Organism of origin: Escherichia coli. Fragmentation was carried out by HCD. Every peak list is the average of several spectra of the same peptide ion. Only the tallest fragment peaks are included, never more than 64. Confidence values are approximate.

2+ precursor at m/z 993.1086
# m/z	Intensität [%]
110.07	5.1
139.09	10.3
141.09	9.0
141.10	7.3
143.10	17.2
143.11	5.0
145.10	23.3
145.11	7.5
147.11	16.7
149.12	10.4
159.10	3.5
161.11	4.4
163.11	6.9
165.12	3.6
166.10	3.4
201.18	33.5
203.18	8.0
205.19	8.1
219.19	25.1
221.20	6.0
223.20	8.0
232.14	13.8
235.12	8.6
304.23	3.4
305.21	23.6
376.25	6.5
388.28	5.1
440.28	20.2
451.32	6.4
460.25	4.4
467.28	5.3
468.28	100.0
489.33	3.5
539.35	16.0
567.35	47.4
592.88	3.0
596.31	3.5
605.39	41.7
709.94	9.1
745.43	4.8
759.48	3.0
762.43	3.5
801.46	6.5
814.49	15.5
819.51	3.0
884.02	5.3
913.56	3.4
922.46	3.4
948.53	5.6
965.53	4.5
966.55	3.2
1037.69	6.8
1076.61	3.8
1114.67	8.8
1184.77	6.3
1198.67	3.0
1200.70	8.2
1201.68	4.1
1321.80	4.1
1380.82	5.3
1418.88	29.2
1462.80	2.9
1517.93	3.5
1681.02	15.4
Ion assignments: 468.28 b1+, 567.35 b2+, 605.39 y3+, 1418.88 y7+, 305.21 tag ion, 440.28 a1+, 539.35 a2+, 814.49 internal PHFK[+304.2054], 709.94 y7++, 235.12 internal PH, 1037.69 y4+, 801.46 b4+, 451.32 y1+, 1184.77 y5+, 948.53 b5+, 1380.82 b6+, 110.07 H immonium, 1321.80 y6+, 1517.93 y8+, 759.48 y8++, 592.88 y5++
Likeliest peptide: [+304.2054]-YVPHFK[+304.2054]PGK[+304.2054] - high, 99%
Modifications: an iTRAQ 8-plex tag on the N-terminus, an iTRAQ 8-plex tag on K6 and an iTRAQ 8-plex tag on K9
Chemical formula: C74[13C]21H149N22[15N]3O20
Matched intensity: 52%
Bond coverage: 7 of 8
Source protein: Integration host factor subunit beta (ihfB, P0A6Y1)
Residues whose order the peaks leave open: P7-G8